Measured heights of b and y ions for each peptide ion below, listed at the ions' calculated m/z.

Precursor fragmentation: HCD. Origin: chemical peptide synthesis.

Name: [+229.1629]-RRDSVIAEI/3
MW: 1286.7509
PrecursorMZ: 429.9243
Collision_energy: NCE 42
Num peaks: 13
132.1019 65 y1
271.6898 21 b2 2+
329.2033 29 b3 2+
372.7193 100 b4 2+
386.2713 9 b1
422.2535 85 b5 2+
478.7956 64 b6 2+
514.3141 18 b7 2+
542.3724 2 b2
578.8354 3 b8 2+
744.4314 3 b4
843.4998 6 b5
956.5839 3 b6

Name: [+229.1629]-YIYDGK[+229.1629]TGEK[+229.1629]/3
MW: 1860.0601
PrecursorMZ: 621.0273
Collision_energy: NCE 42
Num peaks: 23
253.1628 2 y2 2+
376.2757 39 y1
393.2336 100 b1
505.3183 8 y2
506.3176 39 b2
510.8263 4 y5 2+
539.3370 75 y6 2+
562.3398 31 y3
596.8505 9 y7 2+
599.8472 5 b6 2+
650.3711 3 b7 2+
663.3875 31 y4
669.3809 12 b3
678.3822 17 y8 2+
678.8818 11 b8 2+
734.9242 15 y9 2+
743.4031 4 b9 2+
784.4079 48 b4
841.4293 4 b5
1077.6669 4 y6
1192.6937 3 y7
1355.7571 2 y8
1356.7563 1 b8

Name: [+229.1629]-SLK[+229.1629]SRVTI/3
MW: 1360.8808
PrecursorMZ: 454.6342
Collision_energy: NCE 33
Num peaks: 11
132.1019 30 y1
233.1496 61 y2
317.2022 17 b1
394.2757 100 b3 2+
430.2863 7 b2
437.7917 46 b4 2+
466.8082 11 y6 2+
488.3191 4 y4
515.8423 15 b5 2+
523.3502 24 y7 2+
575.3511 9 y5

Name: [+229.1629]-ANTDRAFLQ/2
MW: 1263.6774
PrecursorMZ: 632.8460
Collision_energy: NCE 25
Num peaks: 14
147.0764 42 y1
260.1605 25 y2
301.2073 1 b1
394.2166 58 b5 2+
407.2289 1 y3
429.7352 11 b6 2+
478.2660 3 y4
503.2694 48 b7 2+
559.8114 100 b8 2+
631.3249 4 b4
787.4260 9 b5
858.4631 5 b6
1005.5315 18 b7
1118.6156 18 b8

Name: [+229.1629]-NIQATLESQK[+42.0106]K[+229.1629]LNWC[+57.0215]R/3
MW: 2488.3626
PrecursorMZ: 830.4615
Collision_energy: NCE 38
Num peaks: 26
175.1190 50 y1
335.1496 16 y2
344.2131 100 b1
457.2972 52 b2
521.2289 17 y3
553.3105 5 y6 2+
585.3558 46 b3
635.2719 19 y4
638.3633 14 y7 2+
656.3929 43 b4
702.3926 6 y8 2+
745.9086 14 y9 2+
748.3559 19 y5
757.4406 38 b5
866.9719 5 y11 2+
870.5247 11 b6
871.5143 18 b11 2+
917.4958 6 y12 2+
953.0143 10 y13 2+
999.5672 19 b7
1017.0436 10 y14 2+
1086.5992 8 b8
1105.6138 8 y6
1158.1327 12 b15 2+
1403.7780 5 y8
1490.8099 10 y9

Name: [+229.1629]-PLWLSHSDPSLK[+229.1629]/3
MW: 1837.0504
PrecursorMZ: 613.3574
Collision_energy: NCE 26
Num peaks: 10
337.2259 17 y4 2+
376.2757 19 y1
440.3070 8 b2
482.2843 16 b6 2+
489.3598 10 y2
506.7849 11 y7 2+
525.8004 20 b7 2+
550.3009 4 y8 2+
576.3918 14 y3
583.3138 100 b8 2+

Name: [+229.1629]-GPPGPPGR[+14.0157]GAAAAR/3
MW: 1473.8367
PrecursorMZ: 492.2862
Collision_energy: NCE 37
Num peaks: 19
175.1190 24 y1
287.1917 29 b1
384.2444 12 b2
388.2303 3 y4
420.7436 2 y9 2+
459.2674 8 y5
469.2700 6 y10 2+
480.2849 2 b8 2+
497.7807 5 y11 2+
516.2889 15 y6
538.3187 100 b4
544.3141 4 b10 2+
546.3071 13 y12 2+
579.8327 10 b11 2+
594.8334 30 y13 2+
615.3513 18 b12 2+
635.3714 2 b5
650.8698 14 b13 2+
789.4457 3 b7

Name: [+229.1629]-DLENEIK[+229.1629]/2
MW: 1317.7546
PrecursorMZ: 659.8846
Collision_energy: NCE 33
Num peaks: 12
345.1971 97 b1
376.2757 100 y1
458.2812 35 b2
489.3598 59 y2
587.3238 59 b3
618.4024 22 y3
701.3668 27 b4
732.4453 43 y4
830.4093 59 b5
861.4879 22 y5
943.4934 30 b6
974.5720 30 y6

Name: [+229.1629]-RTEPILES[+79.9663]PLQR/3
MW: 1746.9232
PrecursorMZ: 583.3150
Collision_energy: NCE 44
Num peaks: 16
175.1190 100 y1
193.6393 10 b1 2+
244.1631 9 b2 2+
303.1775 14 y2
308.6844 42 b3 2+
357.2108 62 b4 2+
386.2713 9 b1
413.7528 33 b5 2+
416.2616 9 y3
470.2949 36 b6 2+
487.3190 5 b2
513.3143 38 y4
534.8162 12 b7 2+
616.3616 10 b3
713.4144 5 b4
826.4984 9 b5

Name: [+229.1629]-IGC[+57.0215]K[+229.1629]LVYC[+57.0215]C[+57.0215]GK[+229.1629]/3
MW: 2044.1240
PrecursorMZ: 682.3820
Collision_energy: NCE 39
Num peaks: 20
343.2543 59 b1
376.2757 40 y1
377.1829 7 y4 2+
400.2757 18 b2
433.2972 69 y2
459.2858 64 b4 2+
515.8278 100 b5 2+
560.3064 13 b3
565.3620 89 b6 2+
593.3278 62 y3
646.8937 33 b7 2+
726.9090 10 b8 2+
743.4197 5 y8 2+
753.3585 65 y4
806.9243 7 b9 2+
851.9458 52 y10 2+
916.4218 91 y5
1015.4902 23 y6
1030.6483 14 b5
1128.5743 12 y7

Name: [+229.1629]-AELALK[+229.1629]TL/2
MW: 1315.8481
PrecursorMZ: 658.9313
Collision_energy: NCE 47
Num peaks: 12
233.1496 1 y2
301.2073 37 b1
430.2499 100 b2
542.8602 4 b6 2+
543.3340 59 b3
590.4075 16 y3
614.3711 70 b4
703.4915 9 y4
727.4551 17 b5
774.5287 7 y5
887.6127 2 y6
1016.6553 1 y7